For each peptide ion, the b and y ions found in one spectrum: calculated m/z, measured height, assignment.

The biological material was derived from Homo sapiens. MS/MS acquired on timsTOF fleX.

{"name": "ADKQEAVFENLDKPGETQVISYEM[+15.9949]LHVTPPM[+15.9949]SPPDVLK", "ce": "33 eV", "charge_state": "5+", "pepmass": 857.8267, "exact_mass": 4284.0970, "ms2": [[548.789, 52, "y10++"], [572.267, 31, "b5"], [599.313, 62, "y11++"], [623.309, 66, "b11++"], [643.305, 30, "b6"], [668.398, 50, "y6"], [680.823, 38, "b12++"], [742.373, 52, "b7"], [755.430, 100, "y7"], [889.441, 10, "b8"], [902.465, 39, "y8"], [1000.982, 42, "b18++"], [1018.484, 17, "b9"], [1037.005, 54, "y18++"], [1050.516, 43, "b19++"], [1093.547, 40, "y19++"], [1107.058, 30, "b20++"], [1143.081, 28, "y20++"], [1197.618, 45, "y11"]]}

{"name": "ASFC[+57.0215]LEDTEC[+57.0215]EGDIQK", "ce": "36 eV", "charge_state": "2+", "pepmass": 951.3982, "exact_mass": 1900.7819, "ms2": [[503.282, 94, "y4"], [560.304, 50, "y5"], [579.260, 90, "b5"], [823.329, 45, "b7"], [849.377, 100, "y7"], [978.420, 37, "y8"], [1053.419, 30, "b9"], [1079.467, 32, "y9"], [1194.494, 21, "y10"], [1323.537, 43, "y11"]]}

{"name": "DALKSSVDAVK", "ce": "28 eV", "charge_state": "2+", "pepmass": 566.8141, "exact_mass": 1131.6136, "ms2": [[317.218, 100, "y3"], [428.250, 85, "b4"], [618.346, 82, "y6"], [701.383, 69, "b7"], [705.378, 69, "y7"], [816.410, 34, "b8"], [833.473, 52, "y8"], [887.447, 45, "b9"], [946.557, 79, "y9"], [986.515, 79, "b10"]]}

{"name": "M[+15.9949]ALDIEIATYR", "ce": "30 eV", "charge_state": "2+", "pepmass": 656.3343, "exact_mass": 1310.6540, "ms2": [[219.080, 6, "b2"], [332.164, 13, "b3"], [338.182, 3, "y2"], [439.230, 15, "y3"], [447.191, 20, "b4"], [510.267, 30, "y4"], [560.275, 25, "b5"], [623.351, 32, "y5"], [689.317, 13, "b6"], [752.394, 100, "y6"], [802.401, 11, "b7"], [865.478, 42, "y7"], [873.439, 6, "b8"], [974.486, 3, "b9"], [980.505, 94, "y8"], [1093.589, 34, "y9"], [1164.626, 8, "y10"]]}

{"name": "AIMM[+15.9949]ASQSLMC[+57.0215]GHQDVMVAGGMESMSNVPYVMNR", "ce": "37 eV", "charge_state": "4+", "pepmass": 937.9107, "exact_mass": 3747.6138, "ms2": [[420.202, 84, "y3"], [439.731, 100, "y7++"], [682.334, 47, "y5"], [779.387, 90, "y6"], [836.364, 93, "b8"], [878.455, 68, "y7"], [888.880, 85, "b16++"], [992.498, 26, "y8"], [1079.530, 53, "y9"], [1210.571, 51, "y10"], [1400.594, 75, "y25++"]]}

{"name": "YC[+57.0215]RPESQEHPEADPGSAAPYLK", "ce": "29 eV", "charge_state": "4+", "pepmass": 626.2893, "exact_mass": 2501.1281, "ms2": [[452.250, 56, "y9++"], [480.202, 19, "b3"], [520.313, 48, "y4"], [545.282, 11, "y11++"], [591.350, 61, "y5"], [594.249, 84, "b9++"], [662.387, 44, "y6"], [707.296, 63, "b11++"], [749.419, 41, "y7"], [800.328, 100, "b13++"], [806.441, 11, "y8"], [877.365, 73, "b15++"], [920.881, 32, "b16++"], [921.388, 57, "b7"], [956.400, 81, "b17++"], [991.919, 78, "b18++"], [1050.431, 22, "b8"], [1187.490, 43, "b9"]]}

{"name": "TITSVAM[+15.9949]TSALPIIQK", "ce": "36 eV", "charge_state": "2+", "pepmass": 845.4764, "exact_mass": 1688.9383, "ms2": [[388.255, 54, "y3"], [403.219, 52, "b4"], [501.340, 68, "y4"], [502.287, 98, "b5"], [573.324, 61, "b6"], [598.392, 76, "y5"], [711.476, 47, "y6"], [720.360, 53, "b7"], [782.513, 100, "y7"], [821.407, 28, "b8"], [869.545, 76, "y8"], [908.439, 32, "b9"], [970.593, 64, "y9"], [979.477, 43, "b10"], [1092.561, 87, "b11"], [1117.629, 57, "y10"], [1188.666, 77, "y11"], [1189.613, 51, "b12"], [1302.697, 23, "b13"], [1374.766, 26, "y13"]]}

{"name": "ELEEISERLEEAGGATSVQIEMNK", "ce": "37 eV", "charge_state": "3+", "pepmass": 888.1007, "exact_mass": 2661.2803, "ms2": [[261.156, 88, "y2"], [372.177, 95, "b3"], [392.196, 27, "y3"], [501.219, 47, "b4"], [521.239, 29, "y4"], [560.787, 59, "y10++"], [589.298, 43, "y11++"], [614.806, 100, "b10++"], [617.808, 58, "y12++"], [634.323, 44, "y5"], [714.846, 98, "b12++"], [743.357, 32, "b13++"], [762.381, 50, "y6"], [771.868, 52, "b14++"], [807.386, 27, "b15++"], [857.910, 62, "b16++"], [861.450, 16, "y7"], [948.482, 33, "y8"], [1014.990, 39, "b19++"], [1025.000, 11, "y19++"], [1049.530, 43, "y9"], [1081.542, 22, "y20++"], [1120.567, 19, "y10"], [1146.063, 34, "y21++"], [1177.588, 19, "y11"], [1210.584, 44, "y22++"], [1234.610, 43, "y12"], [1428.685, 36, "b12"], [1563.732, 8, "y15"], [1613.765, 29, "b15"]]}

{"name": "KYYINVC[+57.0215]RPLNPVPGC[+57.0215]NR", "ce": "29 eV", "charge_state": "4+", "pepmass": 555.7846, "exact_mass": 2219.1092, "ms2": [[455.229, 50, "b3"], [506.214, 58, "y4"], [549.282, 47, "b8++"], [568.313, 17, "b4"], [603.267, 89, "y5"], [654.350, 66, "b10++"], [711.372, 100, "b11++"], [769.888, 36, "y13++"]]}

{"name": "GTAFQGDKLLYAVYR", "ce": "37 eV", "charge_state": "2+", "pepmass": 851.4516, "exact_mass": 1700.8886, "ms2": [[437.251, 100, "y3"], [505.241, 58, "b5"], [508.288, 70, "y4"], [562.262, 59, "b6"], [671.351, 88, "y5"], [677.289, 14, "b7"], [784.435, 59, "y6"], [1025.614, 35, "y8"], [1031.552, 59, "b10"], [1140.641, 52, "y9"], [1194.615, 15, "b11"], [1197.663, 70, "y10"]]}